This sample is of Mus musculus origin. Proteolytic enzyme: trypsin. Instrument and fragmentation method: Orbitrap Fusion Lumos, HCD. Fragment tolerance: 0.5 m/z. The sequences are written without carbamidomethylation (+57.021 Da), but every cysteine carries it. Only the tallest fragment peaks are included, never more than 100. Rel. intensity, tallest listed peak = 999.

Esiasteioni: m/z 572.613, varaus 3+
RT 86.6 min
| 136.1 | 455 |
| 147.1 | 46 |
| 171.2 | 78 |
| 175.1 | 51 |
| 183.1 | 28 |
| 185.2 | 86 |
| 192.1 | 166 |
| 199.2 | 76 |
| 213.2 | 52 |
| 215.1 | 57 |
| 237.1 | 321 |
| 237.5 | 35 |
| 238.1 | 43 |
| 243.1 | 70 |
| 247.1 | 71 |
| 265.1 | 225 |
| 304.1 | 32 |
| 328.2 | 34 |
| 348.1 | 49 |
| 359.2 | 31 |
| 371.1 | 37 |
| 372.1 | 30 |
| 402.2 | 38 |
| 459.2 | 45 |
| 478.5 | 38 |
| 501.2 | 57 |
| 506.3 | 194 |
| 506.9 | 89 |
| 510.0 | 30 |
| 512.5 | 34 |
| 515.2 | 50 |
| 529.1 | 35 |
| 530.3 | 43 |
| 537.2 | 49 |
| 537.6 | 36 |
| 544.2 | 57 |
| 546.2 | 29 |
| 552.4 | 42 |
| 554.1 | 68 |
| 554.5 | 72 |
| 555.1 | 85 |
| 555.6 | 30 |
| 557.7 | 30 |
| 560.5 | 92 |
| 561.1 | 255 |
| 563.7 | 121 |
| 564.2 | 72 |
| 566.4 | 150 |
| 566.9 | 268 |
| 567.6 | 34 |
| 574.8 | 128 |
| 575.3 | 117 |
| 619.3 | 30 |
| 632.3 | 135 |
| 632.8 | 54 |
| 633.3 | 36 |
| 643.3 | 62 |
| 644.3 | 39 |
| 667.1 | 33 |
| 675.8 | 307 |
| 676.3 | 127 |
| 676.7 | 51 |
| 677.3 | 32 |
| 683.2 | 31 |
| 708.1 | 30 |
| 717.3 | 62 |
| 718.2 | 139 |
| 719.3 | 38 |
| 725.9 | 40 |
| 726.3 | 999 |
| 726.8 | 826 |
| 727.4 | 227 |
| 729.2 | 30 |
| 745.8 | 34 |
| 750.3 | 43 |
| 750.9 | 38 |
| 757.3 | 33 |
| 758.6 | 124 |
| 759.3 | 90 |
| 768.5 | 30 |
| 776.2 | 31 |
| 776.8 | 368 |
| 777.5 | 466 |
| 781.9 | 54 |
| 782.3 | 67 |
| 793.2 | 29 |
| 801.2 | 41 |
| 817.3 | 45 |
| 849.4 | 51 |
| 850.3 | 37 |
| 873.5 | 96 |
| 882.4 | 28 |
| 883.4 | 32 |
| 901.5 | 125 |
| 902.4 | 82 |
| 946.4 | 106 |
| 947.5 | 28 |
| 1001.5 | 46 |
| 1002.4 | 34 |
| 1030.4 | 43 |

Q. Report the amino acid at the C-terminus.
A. Arginine [R].

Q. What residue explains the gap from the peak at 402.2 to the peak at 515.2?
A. Measured gap 113.0 versus residue mass 113.1: a match to leucine or isoleucine (L/I).

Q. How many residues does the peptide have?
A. Number of residues: 14.

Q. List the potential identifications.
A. YTTSDFQDDKLNIR [near certain]

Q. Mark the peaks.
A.
- imm. Y, 136.1
- y1, 175.1
- a2, 237.1
- b2, 265.1
- y3, 402.2
- y4, 515.2
- precursor-H2O+++, 566.9
- y9++, 574.8
- y10++, 632.3
- y11++, 675.8
- y12++, 726.3
- y6, 758.6
- y13++, 776.8
- y7, 873.5